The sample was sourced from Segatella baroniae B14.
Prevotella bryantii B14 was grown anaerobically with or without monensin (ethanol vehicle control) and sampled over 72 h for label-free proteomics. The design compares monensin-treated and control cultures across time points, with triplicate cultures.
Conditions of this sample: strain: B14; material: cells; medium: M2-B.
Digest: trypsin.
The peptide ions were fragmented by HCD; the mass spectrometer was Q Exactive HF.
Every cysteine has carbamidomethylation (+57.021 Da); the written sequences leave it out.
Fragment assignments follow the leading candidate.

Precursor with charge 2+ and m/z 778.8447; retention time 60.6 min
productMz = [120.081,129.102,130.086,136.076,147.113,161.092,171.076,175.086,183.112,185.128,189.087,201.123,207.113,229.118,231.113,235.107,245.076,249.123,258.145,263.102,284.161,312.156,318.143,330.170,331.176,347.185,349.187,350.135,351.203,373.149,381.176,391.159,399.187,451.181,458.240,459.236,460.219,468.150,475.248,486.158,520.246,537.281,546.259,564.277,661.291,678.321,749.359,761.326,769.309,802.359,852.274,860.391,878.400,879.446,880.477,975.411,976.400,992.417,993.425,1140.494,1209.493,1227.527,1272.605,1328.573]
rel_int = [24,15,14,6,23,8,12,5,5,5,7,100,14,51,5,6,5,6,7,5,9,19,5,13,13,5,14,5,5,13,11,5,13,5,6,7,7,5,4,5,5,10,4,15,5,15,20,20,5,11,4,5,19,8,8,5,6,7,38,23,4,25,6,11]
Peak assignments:
mz,ion
120.081,immonium F
129.102,y1-H2O
130.086,y1-NH3
147.113,y1
161.092,internal TS-CO
171.076,internal TS-H2O
189.087,internal TS
201.123,a2
207.113,internal SF-CO
229.118,b2
235.107,internal SF
245.076,internal DE
263.102,internal FD
312.156,b3-H2O
330.170,b3
331.176,y2-H2O
349.187,y2
350.135,internal SFD
399.187,b4-H2O
451.181,internal TSFD
459.236,y3-H2O
460.219,y3-NH3
546.259,b5-H2O
678.321,y5
749.359,y6
860.391,y7-H2O
878.400,y7
975.411,b9-H2O
993.425,b9
1140.494,y9
1227.527,y10
1328.573,y11
Putative peptide: DLTSFDEANSQW(+15.99)K
Confidence: 90%
PTMs: oxidation on W12
Calculated mass: 1555.6791 Da
Explained intensity: 71%
Backbone bonds with an ion: 9 of 12
Protein match: Exo-1,4-beta glucosidase (PBR_0352, D8DY03)
Location: 724-736
Protein's organism: Segatella baroniae
Neutral mass: 1555.675 Da